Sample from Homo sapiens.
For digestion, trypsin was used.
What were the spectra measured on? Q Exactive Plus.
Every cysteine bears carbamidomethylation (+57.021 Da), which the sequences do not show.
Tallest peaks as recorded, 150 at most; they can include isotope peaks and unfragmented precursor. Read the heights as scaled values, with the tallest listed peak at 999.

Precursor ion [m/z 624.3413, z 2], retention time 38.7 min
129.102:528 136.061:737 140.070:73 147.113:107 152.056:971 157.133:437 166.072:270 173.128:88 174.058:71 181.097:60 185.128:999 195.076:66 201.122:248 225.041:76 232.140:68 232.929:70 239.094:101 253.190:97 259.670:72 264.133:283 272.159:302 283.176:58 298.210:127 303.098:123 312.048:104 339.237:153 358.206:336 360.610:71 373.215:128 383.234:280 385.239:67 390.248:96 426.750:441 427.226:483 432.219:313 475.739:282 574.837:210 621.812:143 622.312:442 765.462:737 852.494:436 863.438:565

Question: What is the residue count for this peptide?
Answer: Number of residues: 11.

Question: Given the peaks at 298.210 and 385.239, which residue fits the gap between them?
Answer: Here the gap is 87.029, a match for serine (S) with its residue mass of 87.032.

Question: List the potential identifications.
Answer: IAISPLKS[+79.9663]PNK
ID confidence: 99%

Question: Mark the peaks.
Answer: 185.128 b(2), 765.462 y(7)-H3PO4, 863.438 y(7), 129.102 y(1)-H2O, 427.226 y(4)-H3PO4, 426.750 y(8)-H3PO4++, 157.133 a(2), 852.494 y(8)-H3PO4, 358.206 y(3), 432.219 y(7)++, 272.159 int AIS, 475.739 y(8)++, 383.234 y(7)-H3PO4++, 201.122 int IS, 339.237 int PLK, 298.210 b(3), 147.113 y(1), 173.128 int IS-CO, 385.239 b(4)